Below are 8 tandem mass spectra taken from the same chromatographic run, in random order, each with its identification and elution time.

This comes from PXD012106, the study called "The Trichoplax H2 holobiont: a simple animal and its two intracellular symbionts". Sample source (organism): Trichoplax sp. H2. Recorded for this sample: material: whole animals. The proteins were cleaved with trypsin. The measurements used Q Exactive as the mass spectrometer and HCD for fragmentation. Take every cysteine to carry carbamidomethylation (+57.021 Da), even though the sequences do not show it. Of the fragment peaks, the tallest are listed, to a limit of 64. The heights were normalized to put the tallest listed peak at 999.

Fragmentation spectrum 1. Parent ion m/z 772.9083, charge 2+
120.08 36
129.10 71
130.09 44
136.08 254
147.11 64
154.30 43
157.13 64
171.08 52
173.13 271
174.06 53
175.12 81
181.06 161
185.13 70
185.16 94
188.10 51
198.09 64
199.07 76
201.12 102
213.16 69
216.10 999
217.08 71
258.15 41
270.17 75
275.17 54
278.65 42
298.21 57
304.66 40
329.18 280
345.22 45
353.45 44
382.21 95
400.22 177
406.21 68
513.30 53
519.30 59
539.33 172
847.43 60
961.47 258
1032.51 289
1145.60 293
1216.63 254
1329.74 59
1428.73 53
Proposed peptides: {"SQIALANAQELMQK": "99%"}
Peak labels: {"147.11": "y(1)", "275.17": "y(2)", "406.21": "y(3)", "519.30": "y(4)", "847.43": "y(7)", "961.47": "y(8)", "1032.51": "y(9)", "1145.60": "y(10)", "1216.63": "y(11)", "216.10": "b(2)", "329.18": "b(3)", "400.22": "b(4)", "513.30": "b(5)", "129.10": "y(1)-18", "130.09": "y(1)-17", "258.15": "y(2)-17", "198.09": "b(2)-18", "199.07": "b(2)-17", "382.21": "b(4)-18", "188.10": "a(2)", "157.13": "internal-IA-28", "185.13": "internal-IA", "298.21": "internal-IAL"}
RT (min): 198.0

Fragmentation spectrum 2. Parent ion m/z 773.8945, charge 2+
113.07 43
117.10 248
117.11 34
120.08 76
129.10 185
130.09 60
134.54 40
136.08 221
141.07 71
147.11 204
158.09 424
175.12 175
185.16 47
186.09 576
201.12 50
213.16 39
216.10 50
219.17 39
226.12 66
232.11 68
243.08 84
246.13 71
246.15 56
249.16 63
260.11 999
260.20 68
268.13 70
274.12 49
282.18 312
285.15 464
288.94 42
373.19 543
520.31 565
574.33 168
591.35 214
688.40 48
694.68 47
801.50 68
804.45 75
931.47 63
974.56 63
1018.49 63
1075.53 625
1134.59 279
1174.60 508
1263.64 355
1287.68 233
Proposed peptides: {"VCIVGSGNWGSAIAR": "99%"}
Peak labels: {"175.12": "y(1)", "246.15": "y(2)", "574.33": "y(6)", "931.47": "y(9)", "1018.49": "y(10)", "1075.53": "y(11)", "1174.60": "y(12)", "1287.68": "y(13)", "260.11": "b(2)", "373.19": "b(3)", "158.09": "y(1)-17", "232.11": "a(2)", "185.16": "internal-IV-28", "213.16": "internal-IV", "216.10": "internal-GSA", "246.13": "internal-CI-28", "274.12": "internal-CI"}
Looks chimeric with: NAVECGLNVAPYIK/2 at m/z 774.40, with y(1) 147.11, b(2) 186.09, y(2) 260.20, b(3) 285.15, y(4) 520.31, y(5) 591.35, y(7) 804.45, y(9) 974.56, y(10) 1134.59
RT (min): 208.1

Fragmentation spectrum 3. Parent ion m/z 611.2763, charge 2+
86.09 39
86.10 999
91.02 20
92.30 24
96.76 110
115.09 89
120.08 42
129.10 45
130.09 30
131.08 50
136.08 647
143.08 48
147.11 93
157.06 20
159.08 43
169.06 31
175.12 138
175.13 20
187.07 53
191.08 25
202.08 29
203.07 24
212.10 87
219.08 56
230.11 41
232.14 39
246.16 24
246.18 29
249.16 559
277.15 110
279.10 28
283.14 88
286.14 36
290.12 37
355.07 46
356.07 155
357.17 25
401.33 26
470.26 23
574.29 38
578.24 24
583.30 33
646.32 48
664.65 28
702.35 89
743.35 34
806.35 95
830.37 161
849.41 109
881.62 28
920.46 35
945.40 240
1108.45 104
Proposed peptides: {"IYDSCSSYVK": "99%"}
Peak labels: {"147.11": "y(1)", "246.18": "y(2)", "583.30": "y(5)", "743.35": "y(6)", "830.37": "y(7)", "945.40": "y(8)", "1108.45": "y(9)", "277.15": "b(2)", "129.10": "y(1)-18", "130.09": "y(1)-17", "249.16": "a(2)", "203.07": "internal-DS", "279.10": "internal-YD", "86.10": "Imm-L/I", "136.08": "Imm-Y"}
Looks chimeric with: AASAAFQENVGR/2 at m/z 610.80, with b(2) 143.08, y(1) 175.12, b(3) 230.11, y(2) 232.14, y(5) 574.29, y(6) 702.35, y(7) 849.41, y(8) 920.46
RT (min): 81.1

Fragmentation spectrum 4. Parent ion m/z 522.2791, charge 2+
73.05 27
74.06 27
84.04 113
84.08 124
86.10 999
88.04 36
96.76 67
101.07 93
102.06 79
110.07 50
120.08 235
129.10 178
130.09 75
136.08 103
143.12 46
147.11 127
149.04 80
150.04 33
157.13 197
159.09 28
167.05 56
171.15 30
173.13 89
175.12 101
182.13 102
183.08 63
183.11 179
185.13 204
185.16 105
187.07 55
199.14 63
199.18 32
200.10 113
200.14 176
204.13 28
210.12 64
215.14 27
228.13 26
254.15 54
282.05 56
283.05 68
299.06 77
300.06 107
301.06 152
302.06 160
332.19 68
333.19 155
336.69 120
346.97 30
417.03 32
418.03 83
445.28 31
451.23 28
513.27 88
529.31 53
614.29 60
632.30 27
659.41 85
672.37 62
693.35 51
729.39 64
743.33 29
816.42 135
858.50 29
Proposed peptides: {"QVSGPLEWK": "99%"}
Peak labels: {"147.11": "y(1)", "333.19": "y(2)", "672.37": "y(5)", "336.69": "y(5)^2", "729.39": "y(6)", "816.42": "y(7)", "228.13": "b(2)", "129.10": "y(1)-18", "130.09": "y(1)-17", "210.12": "b(2)-18", "451.23": "b(5)-18", "693.35": "b(7)-18", "101.07": "a(1)", "200.14": "a(2)", "513.27": "precursor-18^2", "84.04": "Imm-E-18", "84.08": "Imm-K-17", "86.10": "Imm-L/I", "102.06": "Imm-E", "159.09": "Imm-W"}
Looks chimeric with: LAAQTLLGAGK/2 at m/z 521.82, with b(2) 185.13, y(2) 204.13, y(4) 332.19, y(5) 445.28, y(7) 659.41, y(9) 858.50
RT (min): 144.8

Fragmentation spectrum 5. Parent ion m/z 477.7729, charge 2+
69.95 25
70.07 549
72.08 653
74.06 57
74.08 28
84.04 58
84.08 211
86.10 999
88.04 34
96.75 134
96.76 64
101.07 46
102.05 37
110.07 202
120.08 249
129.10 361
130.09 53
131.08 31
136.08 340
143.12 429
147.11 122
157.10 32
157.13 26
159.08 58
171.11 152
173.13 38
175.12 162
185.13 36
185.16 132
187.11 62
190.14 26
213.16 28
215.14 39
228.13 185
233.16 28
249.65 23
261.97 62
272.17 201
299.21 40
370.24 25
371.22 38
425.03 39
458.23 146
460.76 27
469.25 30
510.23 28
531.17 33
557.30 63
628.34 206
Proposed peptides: {"GLGVAVGEPR": "99%"}
Peak labels: {"175.12": "y(1)", "272.17": "y(2)", "458.23": "y(4)", "557.30": "y(5)", "628.34": "y(6)", "171.11": "b(2)", "228.13": "b(3)", "143.12": "a(2)", "129.10": "internal-GV-28", "157.10": "internal-GV", "70.07": "Imm-P", "72.08": "Imm-V", "84.04": "Imm-E-18", "86.10": "Imm-L/I", "102.05": "Imm-E"}
RT (min): 113.7

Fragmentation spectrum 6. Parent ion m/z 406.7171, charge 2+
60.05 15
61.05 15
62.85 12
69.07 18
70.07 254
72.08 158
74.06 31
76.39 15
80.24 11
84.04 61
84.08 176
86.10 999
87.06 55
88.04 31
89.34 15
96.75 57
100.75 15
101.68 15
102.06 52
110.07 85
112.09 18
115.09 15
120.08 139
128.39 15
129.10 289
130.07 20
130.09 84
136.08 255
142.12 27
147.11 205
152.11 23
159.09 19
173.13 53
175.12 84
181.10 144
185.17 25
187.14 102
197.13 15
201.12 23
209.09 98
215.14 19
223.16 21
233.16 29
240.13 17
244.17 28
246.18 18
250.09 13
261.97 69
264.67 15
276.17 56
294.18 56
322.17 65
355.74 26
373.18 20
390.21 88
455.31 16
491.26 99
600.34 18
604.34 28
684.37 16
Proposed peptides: {"(-17.03)-QPLTNTR": "99%"}
Peak labels: {"175.12": "y(1)", "276.17": "y(2)", "390.21": "y(3)", "491.26": "y(4)", "604.34": "y(5)", "209.09": "b(2)", "322.17": "b(3)", "684.37": "y(6)-17", "84.04": "a(1)", "181.10": "a(2)", "294.18": "a(3)", "187.14": "internal-LT-28", "197.13": "internal-LT-18", "215.14": "internal-LT", "70.07": "Imm-P", "74.06": "Imm-T", "86.10": "Imm-L/I", "87.06": "Imm-N", "112.09": "Imm-R-17"}
RT (min): 87.9

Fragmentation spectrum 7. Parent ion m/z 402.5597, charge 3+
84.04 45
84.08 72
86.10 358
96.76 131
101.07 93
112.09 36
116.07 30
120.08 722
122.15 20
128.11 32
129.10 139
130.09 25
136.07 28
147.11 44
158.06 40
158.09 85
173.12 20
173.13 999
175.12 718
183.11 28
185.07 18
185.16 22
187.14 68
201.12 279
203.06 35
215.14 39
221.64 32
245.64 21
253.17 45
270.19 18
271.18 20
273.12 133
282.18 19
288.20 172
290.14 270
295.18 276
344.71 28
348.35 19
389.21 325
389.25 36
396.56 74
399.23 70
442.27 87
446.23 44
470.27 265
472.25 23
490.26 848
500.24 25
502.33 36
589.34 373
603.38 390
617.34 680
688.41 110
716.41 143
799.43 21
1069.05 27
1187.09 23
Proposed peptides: {"LREAFVTVDR": "99%"}
Peak labels: {"175.12": "y(1)", "290.14": "y(2)", "389.21": "y(3)", "490.26": "y(4)", "245.64": "y(4)^2", "270.19": "b(2)", "399.23": "b(3)", "470.27": "b(4)", "617.34": "b(5)", "716.41": "b(6)", "158.09": "y(1)-17", "273.12": "y(2)-17", "472.25": "y(4)-18", "253.17": "b(2)-17", "442.27": "a(4)", "589.34": "a(5)", "688.41": "a(6)", "396.56": "precursor-18^3", "173.13": "internal-VT-28", "183.11": "internal-VT-18", "201.12": "internal-VT", "84.04": "Imm-E-18", "86.10": "Imm-L/I", "112.09": "Imm-R-17", "120.08": "Imm-F"}
RT (min): 109.0

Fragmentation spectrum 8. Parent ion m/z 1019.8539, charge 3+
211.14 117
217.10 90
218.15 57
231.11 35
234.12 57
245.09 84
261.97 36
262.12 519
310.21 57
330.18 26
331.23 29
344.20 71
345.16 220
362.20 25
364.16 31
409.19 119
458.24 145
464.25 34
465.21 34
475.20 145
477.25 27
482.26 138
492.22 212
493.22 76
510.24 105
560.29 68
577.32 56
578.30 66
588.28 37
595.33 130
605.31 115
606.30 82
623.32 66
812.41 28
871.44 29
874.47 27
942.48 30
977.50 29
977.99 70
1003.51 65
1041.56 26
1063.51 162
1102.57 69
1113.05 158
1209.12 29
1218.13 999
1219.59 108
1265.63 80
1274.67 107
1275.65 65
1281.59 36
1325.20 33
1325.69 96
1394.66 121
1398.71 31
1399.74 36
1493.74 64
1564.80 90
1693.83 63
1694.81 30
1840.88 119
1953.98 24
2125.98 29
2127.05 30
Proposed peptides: {"FNFTLPIVGDIFEAVEYVEEREEIAK": "99%"}
Peak labels: {"218.15": "y(2)", "331.23": "y(3)", "874.47": "y(7)", "1003.51": "y(8)", "1102.57": "y(9)", "1265.63": "y(10)", "1394.66": "y(11)", "1493.74": "y(12)", "1693.83": "y(14)", "1840.88": "y(15)", "1953.98": "y(16)", "977.50": "y(16)^2", "1063.51": "y(18)^2", "1113.05": "y(19)^2", "1218.13": "y(21)^2", "1274.67": "y(22)^2", "1325.20": "y(23)^2", "1398.71": "y(24)^2", "262.12": "b(2)", "409.19": "b(3)", "510.24": "b(4)", "623.32": "b(5)", "1564.80": "b(14)", "1209.12": "y(21)-18^2", "245.09": "b(2)-17", "492.22": "b(4)-18", "493.22": "b(4)-17", "605.31": "b(5)-18", "606.30": "b(5)-17", "234.12": "a(2)", "211.14": "internal-LP", "310.21": "internal-PIV", "344.20": "internal-FTL-18", "362.20": "internal-FTL", "482.26": "internal-PIVGD", "1325.69": "y(23)^2 iso1"}
RT (min): 430.5